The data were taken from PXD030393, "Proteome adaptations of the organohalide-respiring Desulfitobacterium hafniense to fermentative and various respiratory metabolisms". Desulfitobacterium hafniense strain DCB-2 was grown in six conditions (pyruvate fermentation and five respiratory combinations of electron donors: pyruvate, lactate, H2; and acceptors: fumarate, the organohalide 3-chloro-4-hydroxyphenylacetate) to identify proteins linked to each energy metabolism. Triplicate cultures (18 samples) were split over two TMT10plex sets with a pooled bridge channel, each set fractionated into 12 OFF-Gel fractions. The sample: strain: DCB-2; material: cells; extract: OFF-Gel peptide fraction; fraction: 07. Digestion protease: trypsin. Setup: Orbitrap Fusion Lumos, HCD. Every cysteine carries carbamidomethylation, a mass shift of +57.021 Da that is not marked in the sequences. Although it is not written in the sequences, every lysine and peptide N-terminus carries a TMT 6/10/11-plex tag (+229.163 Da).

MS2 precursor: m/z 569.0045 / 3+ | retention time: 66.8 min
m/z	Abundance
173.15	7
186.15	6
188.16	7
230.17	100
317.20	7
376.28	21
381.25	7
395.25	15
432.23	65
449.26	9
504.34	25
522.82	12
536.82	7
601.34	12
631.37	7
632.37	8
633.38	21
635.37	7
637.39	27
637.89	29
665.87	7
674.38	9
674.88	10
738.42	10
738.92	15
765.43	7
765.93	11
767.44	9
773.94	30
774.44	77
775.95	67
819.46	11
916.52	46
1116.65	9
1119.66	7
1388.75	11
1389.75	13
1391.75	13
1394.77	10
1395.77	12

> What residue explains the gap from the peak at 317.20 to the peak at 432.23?
The difference is 115.03, which corresponds to aspartate (D), residue mass 115.03.

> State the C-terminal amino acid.
K (lysine).

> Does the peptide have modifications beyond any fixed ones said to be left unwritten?
No modifications to list.

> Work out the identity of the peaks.
y1 at 376.28, y2 at 504.34, y3 at 633.38, y4 at 819.46, y5 at 916.52, y6^2 at 637.39, b1 at 317.20, b2 at 432.23, b3^2 at 395.25, b5^2 at 536.82, b6^2 at 601.34, tag ion at 230.17, y6^2 isotope at 637.89

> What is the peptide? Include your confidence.
SDKPWEQK, 0.99

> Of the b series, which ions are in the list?
b1, b2, b3, b5 and b6.

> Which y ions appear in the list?
y1, y2, y3, y4, y5 and y6.